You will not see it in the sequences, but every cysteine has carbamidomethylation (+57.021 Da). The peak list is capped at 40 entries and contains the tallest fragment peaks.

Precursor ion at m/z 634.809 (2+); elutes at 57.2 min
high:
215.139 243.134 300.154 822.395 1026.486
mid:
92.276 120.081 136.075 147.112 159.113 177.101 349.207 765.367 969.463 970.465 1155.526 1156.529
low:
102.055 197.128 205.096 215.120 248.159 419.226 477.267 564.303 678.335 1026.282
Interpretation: IEGFGSNSGATTK
Conf.: confident, 99%
Molecular formula: C53H85N15O21 | Theoretical neutral mass: 1267.6044 Da | Intensity explained: 91% | Bond coverage: 11 of 12 | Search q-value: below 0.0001
Marked peaks: 102.055 = Imm-E, 120.081 = Imm-F, 147.112 = y1, 177.101 = int GF-CO, 205.096 = int GF, 215.139 = a2, 243.134 = b2, 248.159 = y2, 300.154 = b3, 349.207 = y3, 477.267 = y5, 564.303 = y6, 678.335 = y7, 765.367 = y8, 822.395 = y9, 969.463 = y10, 1026.486 = y11, 1155.526 = y12, 1156.529 = y12 isotope

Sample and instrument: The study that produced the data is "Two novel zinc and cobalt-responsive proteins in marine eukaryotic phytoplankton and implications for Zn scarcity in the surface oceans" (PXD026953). Conditions of this sample: organism: Thalassiosira pseudonana; strain: CCMP1335; material: whole cells; treatment: zinc added (no cobalt); time: log phase; medium: EDTA-buffered trace metal seawater medium. Enzymatic digestion was performed using trypsin. Which instrument? Q Exactive.